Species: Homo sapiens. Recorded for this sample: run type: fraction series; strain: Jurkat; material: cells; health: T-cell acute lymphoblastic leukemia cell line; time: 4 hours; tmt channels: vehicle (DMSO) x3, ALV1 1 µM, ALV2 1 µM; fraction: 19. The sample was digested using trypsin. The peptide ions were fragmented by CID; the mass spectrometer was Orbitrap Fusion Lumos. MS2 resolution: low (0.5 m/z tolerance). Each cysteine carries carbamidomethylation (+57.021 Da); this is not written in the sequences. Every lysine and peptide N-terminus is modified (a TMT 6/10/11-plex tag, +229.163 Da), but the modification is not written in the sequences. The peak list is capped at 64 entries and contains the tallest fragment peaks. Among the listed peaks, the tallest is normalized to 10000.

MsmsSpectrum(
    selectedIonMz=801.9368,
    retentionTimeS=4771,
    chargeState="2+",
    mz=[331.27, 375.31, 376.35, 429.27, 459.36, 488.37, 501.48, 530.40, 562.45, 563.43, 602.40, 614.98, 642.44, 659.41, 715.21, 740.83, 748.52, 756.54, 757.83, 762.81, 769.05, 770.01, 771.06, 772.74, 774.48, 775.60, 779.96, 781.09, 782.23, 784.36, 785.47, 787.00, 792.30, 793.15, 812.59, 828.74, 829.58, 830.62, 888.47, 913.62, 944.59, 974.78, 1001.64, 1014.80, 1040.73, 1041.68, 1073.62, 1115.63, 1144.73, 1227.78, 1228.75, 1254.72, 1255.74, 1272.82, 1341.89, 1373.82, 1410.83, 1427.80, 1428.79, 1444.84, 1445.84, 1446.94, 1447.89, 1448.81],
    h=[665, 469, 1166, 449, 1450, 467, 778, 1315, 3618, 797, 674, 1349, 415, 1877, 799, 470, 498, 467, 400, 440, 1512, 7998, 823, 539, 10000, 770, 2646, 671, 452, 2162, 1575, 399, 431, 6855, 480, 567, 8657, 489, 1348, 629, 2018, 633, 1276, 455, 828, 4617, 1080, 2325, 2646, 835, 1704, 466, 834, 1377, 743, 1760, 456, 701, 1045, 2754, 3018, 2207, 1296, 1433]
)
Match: TQAEDNLNILSR (99%)
Modified residues: only the fixed ones; Molecular formula: C64[13C]4H116N19[15N]O24; Calculated monoisotopic mass: 1601.8576 Da; Precursor mass error: +0.9 ppm; Matched intensity: 50%; Bonds covered: 11 of 11; Species: Homo sapiens; Precursor neutral mass: 1601.859 Da
Peaks accounted for: {"331.27": "b1", "375.31": "y3", "459.36": "b2", "488.37": "y4", "530.40": "b3", "602.40": "y5", "642.44": "b4-NH3", "659.41": "b4", "756.54": "b5-H2O", "774.48": "b5", "775.60": "b5 iso1", "793.15": "precursor-H2O++", "812.59": "y7-NH3", "829.58": "y7", "830.62": "y7 iso1", "888.47": "b6", "944.59": "y8", "1001.64": "b7", "1073.62": "y9", "1115.63": "b8", "1144.73": "y10", "1228.75": "b9", "1254.72": "y11-H2O", "1255.74": "y11-NH3", "1272.82": "y11", "1341.89": "b10", "1410.83": "b11-H2O", "1428.79": "b11"}